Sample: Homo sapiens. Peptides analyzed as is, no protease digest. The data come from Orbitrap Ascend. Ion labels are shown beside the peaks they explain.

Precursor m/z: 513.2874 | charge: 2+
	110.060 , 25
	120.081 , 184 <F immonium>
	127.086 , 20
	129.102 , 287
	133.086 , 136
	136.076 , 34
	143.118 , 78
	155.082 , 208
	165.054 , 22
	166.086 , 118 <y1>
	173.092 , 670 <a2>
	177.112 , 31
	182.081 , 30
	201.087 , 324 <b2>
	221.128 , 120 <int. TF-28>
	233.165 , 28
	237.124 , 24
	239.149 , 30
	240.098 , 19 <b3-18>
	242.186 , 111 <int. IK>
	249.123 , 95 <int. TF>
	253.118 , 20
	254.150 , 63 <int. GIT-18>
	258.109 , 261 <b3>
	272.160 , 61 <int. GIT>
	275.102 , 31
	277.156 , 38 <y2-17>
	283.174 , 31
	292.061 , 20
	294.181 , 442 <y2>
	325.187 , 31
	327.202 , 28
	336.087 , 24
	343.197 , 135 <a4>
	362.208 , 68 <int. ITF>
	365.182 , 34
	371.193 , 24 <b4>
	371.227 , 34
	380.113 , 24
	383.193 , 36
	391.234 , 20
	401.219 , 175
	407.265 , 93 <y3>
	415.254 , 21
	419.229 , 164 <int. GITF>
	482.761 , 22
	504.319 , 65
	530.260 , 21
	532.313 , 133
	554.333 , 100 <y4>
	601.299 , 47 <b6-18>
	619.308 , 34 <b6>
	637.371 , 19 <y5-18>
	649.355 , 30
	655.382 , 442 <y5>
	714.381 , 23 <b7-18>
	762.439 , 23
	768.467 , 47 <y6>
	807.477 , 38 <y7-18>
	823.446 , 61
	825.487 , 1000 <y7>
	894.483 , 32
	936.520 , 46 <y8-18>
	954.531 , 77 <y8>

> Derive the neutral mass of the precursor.
It is 1024.560 Da, since (m/z − 1.00728) × 2 gives that value.

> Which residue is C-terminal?
F (phenylalanine).

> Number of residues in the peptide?
It has 9 residues.

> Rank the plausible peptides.
AEGITFIKF - near certain, 99%

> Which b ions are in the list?
b2, b3, b4 and b6.

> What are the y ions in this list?
y1, y2, y3, y4, y5, y6, y7 and y8.